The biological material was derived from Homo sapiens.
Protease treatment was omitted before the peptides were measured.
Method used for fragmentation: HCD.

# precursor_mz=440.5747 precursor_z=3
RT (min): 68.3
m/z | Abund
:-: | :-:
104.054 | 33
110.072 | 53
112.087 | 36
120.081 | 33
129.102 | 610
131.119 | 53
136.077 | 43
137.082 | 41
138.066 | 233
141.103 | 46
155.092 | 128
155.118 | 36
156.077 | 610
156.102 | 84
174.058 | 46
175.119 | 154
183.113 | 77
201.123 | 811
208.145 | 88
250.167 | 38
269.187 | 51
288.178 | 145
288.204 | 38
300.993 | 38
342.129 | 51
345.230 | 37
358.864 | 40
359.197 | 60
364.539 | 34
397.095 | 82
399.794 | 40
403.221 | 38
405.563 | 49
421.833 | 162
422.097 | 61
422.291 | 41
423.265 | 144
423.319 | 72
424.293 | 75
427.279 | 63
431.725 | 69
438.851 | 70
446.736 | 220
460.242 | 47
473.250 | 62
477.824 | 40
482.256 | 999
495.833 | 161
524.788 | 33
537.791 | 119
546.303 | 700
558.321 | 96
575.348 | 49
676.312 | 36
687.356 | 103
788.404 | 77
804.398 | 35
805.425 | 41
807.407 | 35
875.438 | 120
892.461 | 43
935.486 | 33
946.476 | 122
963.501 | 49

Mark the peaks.
482.26 = y(8)^2, 201.12 = a(2), 546.30 = y(9)^2, 446.74 = y(7)^2, 175.12 = y(1), 288.18 = y(4)^2, 946.48 = y(8)-NH3, 875.44 = y(7)-NH3, 537.79 = y(9)-NH3^2, 687.36 = y(5)-NH3, 558.32 = y(4)-NH3, 788.40 = y(6)-NH3, 427.28 = y(3)-NH3, 473.25 = y(8)-H2O^2, 963.50 = y(8), 575.35 = y(4), 892.46 = y(7), 805.43 = y(6), 403.22 = y(6)^2, 288.20 = y(2), 112.09 = immonium R-NH3, 364.54 = y(9)^3, 104.05 = immonium M

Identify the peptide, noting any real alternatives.
DIKASTEMRLR
Chance of being right: 99%